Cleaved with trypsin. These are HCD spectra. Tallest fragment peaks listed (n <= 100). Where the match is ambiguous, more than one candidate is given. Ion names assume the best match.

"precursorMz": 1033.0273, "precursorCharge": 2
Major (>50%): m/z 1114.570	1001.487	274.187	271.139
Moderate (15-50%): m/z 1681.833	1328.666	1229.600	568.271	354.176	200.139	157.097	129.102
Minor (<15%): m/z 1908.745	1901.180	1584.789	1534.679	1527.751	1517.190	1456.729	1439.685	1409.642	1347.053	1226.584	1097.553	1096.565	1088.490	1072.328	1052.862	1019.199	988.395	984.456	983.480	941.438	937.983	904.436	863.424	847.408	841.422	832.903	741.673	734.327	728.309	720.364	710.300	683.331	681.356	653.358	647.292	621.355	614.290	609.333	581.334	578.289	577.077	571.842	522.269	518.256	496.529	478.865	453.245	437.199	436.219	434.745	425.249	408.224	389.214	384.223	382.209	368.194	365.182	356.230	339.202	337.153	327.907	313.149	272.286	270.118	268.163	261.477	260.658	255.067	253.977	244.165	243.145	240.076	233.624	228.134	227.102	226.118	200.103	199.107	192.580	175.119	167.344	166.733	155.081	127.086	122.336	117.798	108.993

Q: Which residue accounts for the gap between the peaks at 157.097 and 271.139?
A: Delta = 114.042; match: asparagine (N) (residue mass 114.043).

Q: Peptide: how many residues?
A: Residues: 20.

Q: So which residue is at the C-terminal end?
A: R (arginine).

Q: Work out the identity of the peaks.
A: y1 175.119 | y2 274.187 | y3 389.214 | y4 518.256 | y5 647.292 | y6 734.327 | y7 847.408 | y8 904.436 | y9 1001.487 | y10 1114.570 | y11 1229.600 | y12 1328.666 | y13 1456.729 | y14 1527.751 | y15 1584.789 | y16 1681.833 | y16(2+) 841.422 | b2 157.097 | b3 271.139 | b4 384.223 | b7 609.333 | y9-H2O 983.480 | y9-NH3 984.456 | y10-H2O 1096.565 | y10-NH3 1097.553 | y13-NH3 1439.685 | y16-NH3(2+) 832.903 | b8-NH3 720.364 | a2 129.102 | a3 243.145 | a4 356.230 | internal PG-CO 127.086 | internal PG 155.081 | internal AQ 200.103 | internal NL-CO 200.139 | internal PGA 226.118 | internal NL 228.134 | internal LPG 268.163 | internal LPGA 339.202 | internal PGAQ 354.176 | internal NLPG 382.209 | internal PGAQV 453.245 | internal PGAQVD 568.271

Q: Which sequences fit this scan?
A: GVNLPGAQVDLPGLSEQ[Deamidated]DVR, confident